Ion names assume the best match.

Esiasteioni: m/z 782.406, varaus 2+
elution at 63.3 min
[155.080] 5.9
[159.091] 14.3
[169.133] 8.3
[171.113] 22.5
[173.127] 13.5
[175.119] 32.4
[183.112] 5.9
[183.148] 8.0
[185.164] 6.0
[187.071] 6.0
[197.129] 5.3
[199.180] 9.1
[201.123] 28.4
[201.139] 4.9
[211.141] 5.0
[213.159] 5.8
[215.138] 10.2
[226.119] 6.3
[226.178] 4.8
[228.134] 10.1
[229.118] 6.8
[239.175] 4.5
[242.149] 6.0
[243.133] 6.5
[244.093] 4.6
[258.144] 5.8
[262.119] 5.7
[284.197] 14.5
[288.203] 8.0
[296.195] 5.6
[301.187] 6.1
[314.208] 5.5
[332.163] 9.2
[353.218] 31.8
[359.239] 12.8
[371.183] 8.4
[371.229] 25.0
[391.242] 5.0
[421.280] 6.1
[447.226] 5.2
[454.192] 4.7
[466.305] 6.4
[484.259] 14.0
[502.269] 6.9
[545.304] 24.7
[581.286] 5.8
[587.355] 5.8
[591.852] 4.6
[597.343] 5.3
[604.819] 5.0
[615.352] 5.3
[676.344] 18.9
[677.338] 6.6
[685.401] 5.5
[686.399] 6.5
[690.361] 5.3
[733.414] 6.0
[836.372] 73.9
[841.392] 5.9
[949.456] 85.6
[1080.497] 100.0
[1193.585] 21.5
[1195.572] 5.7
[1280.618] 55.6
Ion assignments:
b2 171.113
internal IS-CO 173.127
y1 175.119
internal IS-H2O 183.112
internal GE 187.071
internal IS 201.123
b3 284.197
y2 288.203
internal LIS-H2O 296.195
internal LIS 314.208
internal SLM 332.163
b4-H2O 353.218
y3 359.239
b4 371.229
b5-H2O 466.305
y5 545.304
a6 587.355
b6-H2O 597.343
b6 615.352
y6 676.344
y7 836.372
y8 949.456
y9 1080.497
y10 1193.585
y11 1280.618
Candidate: GLISLMLC(cam)MGEALR
Confidence: firm
Competing matches: none
Mods: carbamidomethylation on C8
Elemental formula: C66H118N18O19S3
Calculated mass: 1562.7983 Da
Intensity explained: 71%
Bonds covered: 11 of 13
Residues whose order the peaks leave open: G1-L2, G10-E11

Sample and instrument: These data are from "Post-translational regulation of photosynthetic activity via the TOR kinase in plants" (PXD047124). The sample analysed here came from Nicotiana benthamiana. Digested with trypsin. MS/MS on Q Exactive, fragmentation by HCD.